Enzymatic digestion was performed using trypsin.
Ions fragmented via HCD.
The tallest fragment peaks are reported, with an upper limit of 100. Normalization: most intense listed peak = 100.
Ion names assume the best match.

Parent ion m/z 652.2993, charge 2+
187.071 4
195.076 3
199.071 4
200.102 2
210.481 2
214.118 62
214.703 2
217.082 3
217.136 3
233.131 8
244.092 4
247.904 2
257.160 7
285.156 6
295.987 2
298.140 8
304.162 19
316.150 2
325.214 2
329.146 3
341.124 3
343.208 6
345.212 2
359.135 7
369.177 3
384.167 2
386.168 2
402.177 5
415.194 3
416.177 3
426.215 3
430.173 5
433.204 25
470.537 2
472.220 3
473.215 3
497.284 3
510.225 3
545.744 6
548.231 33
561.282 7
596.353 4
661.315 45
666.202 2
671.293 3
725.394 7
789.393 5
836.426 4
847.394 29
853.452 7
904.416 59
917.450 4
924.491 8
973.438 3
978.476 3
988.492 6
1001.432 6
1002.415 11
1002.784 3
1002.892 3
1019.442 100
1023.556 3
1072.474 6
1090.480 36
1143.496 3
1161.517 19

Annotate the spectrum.
- y2, 304.16
- y3, 433.20
- y4, 548.23
- y5, 661.32
- y6, 847.39
- y7, 904.42
- y8, 1019.44
- y8++, 510.23
- y9, 1090.48
- y9++, 545.74
- y10, 1161.52
- b3, 214.12
- b4, 285.16
- y3-H2O, 415.19
- y3-NH3, 416.18
- y8-H2O, 1001.43
- y8-NH3, 1002.42
- y9-H2O, 1072.47
- y10-H2O, 1143.50
- a4, 257.16
- internal AN[Deamidated], 187.07
- internal AN[Deamidated]G, 244.09
- internal AAAN[Deamidated], 329.15
- internal N[Deamidated]GW, 359.14
- internal AN[Deamidated]GW, 430.17
- internal N[Deamidated]GWI, 472.22

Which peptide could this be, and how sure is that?
AAAAN[Deamidated]GWIDEER
Conf.: very strong
Other possibilities: none found

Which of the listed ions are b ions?
b3 and b4.

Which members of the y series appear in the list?
y2, y3, y4, y5, y6, y7, y8, y9 and y10.

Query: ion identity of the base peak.
The annotation at m/z 1019.442 is y8, which stands for the last 8 residues (NGWIDEER), charge 1+.

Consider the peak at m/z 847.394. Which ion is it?
m/z 847.394 = y6; the last 6 residues (WIDEER), charge 1+.